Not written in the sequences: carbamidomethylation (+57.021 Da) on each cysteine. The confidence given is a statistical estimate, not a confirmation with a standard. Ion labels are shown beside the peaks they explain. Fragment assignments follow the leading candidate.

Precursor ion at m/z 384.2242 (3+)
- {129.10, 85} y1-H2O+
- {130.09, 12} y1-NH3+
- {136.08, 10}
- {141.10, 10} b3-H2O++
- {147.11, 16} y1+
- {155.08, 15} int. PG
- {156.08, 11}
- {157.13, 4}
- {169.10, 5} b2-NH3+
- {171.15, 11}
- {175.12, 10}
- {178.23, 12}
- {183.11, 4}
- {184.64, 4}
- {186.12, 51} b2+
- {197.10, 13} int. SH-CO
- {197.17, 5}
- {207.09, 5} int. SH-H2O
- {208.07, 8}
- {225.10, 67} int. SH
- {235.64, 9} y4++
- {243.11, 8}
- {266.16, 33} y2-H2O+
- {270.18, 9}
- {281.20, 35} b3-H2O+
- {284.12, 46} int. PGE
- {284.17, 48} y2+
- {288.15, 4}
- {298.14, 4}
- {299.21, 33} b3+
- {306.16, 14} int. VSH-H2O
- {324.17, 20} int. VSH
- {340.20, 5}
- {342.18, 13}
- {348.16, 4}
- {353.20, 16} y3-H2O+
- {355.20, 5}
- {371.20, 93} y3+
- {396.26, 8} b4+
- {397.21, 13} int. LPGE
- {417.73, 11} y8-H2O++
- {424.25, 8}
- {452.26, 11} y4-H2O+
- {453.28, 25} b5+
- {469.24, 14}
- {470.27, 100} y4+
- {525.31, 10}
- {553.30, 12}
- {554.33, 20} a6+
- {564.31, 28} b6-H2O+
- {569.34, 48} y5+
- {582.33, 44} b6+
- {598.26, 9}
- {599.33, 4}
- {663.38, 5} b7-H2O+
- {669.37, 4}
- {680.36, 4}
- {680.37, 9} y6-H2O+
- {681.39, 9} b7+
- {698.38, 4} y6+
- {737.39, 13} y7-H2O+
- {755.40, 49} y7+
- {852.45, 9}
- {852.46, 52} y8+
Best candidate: GKLPGEVVSHK
Certainty: 99%
Mods: none
Formula: C51H87N15O15
Monoisotopic mass: 1149.6506 Da
Mass error: +0.1 ppm
Share of listed intensity explained: 84%
Bond coverage: 9 of 10
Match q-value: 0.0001
Protein match: Adenine phosphoribosyltransferase (LOC113495849, A0A7E5VQS3)
Protein's organism: Trichoplusia ni
Measured neutral mass: 1149.651 Da
Order not fixed by the main ion series: G1-K2

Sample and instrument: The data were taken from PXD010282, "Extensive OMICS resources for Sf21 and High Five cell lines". Organisms in this study: Spodoptera frugiperda and Trichoplusia ni. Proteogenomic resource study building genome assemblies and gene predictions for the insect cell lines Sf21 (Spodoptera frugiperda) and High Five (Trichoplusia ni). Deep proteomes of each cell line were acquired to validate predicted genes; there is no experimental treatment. The sample: strain: High Five; material: cells; extract: tryptic peptides, high pH reversed-phase prefractionated; method: MaxQuant Andromeda peak list, HCD FTMS. Digestion of the proteins employed trypsin. Fragments with a clear isotope pattern were recalculated as singly charged ions.